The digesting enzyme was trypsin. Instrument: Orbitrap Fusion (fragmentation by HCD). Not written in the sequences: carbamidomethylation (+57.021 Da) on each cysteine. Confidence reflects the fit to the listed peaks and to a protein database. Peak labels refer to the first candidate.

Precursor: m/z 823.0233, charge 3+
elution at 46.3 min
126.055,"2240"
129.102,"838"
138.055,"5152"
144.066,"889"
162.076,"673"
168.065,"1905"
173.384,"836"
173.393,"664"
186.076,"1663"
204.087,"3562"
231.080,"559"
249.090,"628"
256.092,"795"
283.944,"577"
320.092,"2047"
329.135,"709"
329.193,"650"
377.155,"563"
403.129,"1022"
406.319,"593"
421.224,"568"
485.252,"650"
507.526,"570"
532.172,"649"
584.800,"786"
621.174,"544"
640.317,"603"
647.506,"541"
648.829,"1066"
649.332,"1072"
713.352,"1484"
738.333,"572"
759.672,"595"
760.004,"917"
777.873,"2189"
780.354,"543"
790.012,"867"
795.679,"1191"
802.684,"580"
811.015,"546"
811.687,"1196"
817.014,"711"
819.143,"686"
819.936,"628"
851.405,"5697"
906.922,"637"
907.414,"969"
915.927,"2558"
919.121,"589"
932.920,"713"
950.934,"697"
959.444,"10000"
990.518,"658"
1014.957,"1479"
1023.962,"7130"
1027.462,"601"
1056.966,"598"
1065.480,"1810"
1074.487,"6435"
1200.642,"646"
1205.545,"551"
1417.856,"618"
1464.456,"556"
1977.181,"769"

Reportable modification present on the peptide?
Yes, this peptide has oxidation on M3.

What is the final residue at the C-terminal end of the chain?
R, that is, arginine.

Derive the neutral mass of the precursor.
2466.048 Da, from (m/z − 1.00728) × 3.

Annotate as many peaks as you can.
329.193: y3, 421.224: y7²⁺, 485.252: y8²⁺, 584.800: y10²⁺, 648.829: y11²⁺, 713.352: y12²⁺, 777.873: y13²⁺, 851.405: y14²⁺, 915.927: y15²⁺, 959.444: y16²⁺, 1023.962: y17²⁺, 1074.487: y18²⁺, 320.092: b3, 640.317: y11-NH3²⁺, 906.922: y15-H2O²⁺, 907.414: y15-NH3²⁺, 950.934: y16-NH3²⁺, 1014.957: y17-H2O²⁺, 1065.480: y18-H2O²⁺, 256.092: b3-CH4SO, 403.129: b4-H2O, 532.172: b5-H2O, 817.014: precursor-H2O³⁺, 231.080: M(ox)T-H2O internal, 249.090: M(ox)T internal, 649.332: y11²⁺ iso1

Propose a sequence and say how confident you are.
GDM(ox)TESEFEEQQAQQNNRPGR (prob. 0.99)

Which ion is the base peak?
m/z 959.444 is y16²⁺: the last 16 residues (SEFEEQQAQQNNRPGR), charge 2+.

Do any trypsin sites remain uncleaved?
No, none.